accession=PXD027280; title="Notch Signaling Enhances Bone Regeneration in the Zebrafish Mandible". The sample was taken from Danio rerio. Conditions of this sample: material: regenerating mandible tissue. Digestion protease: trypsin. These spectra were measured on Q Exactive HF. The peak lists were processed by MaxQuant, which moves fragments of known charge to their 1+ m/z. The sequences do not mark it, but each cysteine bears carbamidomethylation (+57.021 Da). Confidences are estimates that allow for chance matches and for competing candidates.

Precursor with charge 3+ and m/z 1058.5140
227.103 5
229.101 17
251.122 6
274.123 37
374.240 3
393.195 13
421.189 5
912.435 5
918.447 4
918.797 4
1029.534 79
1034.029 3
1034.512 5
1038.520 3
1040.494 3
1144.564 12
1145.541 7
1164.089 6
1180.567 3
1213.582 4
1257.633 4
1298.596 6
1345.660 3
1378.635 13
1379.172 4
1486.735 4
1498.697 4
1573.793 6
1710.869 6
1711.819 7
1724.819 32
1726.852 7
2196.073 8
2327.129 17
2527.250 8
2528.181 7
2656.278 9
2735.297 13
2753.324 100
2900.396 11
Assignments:
374.240: y3 +VQK
1029.534: y9
1144.564: y10 +D
1257.633: y11 +I
1486.735: y13 +TQ
1573.793: y14 +S
1710.869: y15 +H
1034.029: y19++
2196.073: y20 +E
2327.129: y21 +M
1164.089: y21++
1213.582: y22++ +V
2527.250: y23 +T
2656.278: y24 +E
2753.324: y25 +P
2900.396: y26 +F
274.123: b3 +AAM
421.189: b4 +F
2735.297: y25-H2O
393.195: a4
227.103: internal PE
Suggested sequence: AAMFPETVMEGSVIHSTQIDPSQQTNVQK
Est. probability: 99%
Modifications: none | Calculated monoisotopic mass: 3172.5169 Da | Precursor mass error: +1.0 ppm | Explained intensity: 71% | Backbone bonds with an ion: 15 of 28 | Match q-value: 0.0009 | Protein's organism: Danio rerio | Observed mass: 3172.520 Da | Order not shown by the fragments: A1-M3, G11-I14, T17-Q18, P21-N26, V27-K29